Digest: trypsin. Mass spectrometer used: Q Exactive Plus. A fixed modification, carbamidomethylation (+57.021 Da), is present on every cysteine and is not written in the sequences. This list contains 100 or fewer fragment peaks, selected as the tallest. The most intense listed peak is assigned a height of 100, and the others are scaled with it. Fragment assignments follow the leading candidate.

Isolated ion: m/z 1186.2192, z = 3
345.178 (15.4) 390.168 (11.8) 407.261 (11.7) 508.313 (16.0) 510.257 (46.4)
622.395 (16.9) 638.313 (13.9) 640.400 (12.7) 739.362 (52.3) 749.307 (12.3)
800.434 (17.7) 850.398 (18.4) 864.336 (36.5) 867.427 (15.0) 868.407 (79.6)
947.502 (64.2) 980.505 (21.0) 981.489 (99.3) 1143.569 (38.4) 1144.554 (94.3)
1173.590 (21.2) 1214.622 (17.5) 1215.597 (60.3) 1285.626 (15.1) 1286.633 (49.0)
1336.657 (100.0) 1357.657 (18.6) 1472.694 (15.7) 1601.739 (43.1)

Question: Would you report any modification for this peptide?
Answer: Yes, it bears deamidation on Q25.

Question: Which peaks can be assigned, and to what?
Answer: [(345.178, "y3-H2O"), (390.168, "PEY internal"), (510.257, "y4"), (622.395, "b6-H2O"), (638.313, "y5"), (640.400, "b6"), (739.362, "y6"), (800.434, "b7"), (850.398, "y7-H2O"), (868.407, "y7"), (947.502, "b8"), (981.489, "y8"), (1144.554, "y9"), (1173.590, "b10"), (1215.597, "y10"), (1286.633, "y11"), (1336.657, "b11"), (1357.657, "y12"), (1472.694, "y13"), (1601.739, "y14")]

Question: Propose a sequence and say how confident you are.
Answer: KSPLTICFPEYPGSNTYEDAAAYIQ(+0.98)TQFESK (0.98)

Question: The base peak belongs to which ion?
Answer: The identity of the m/z 1336.657 peak is b11: the first 11 residues (KSPLTICFPEY), charge 1+.

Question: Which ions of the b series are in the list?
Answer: b6, b7, b8, b10 and b11.

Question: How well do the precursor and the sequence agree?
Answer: The theoretical value, m/z 1186.2203, yields a relative error of -1.0 ppm.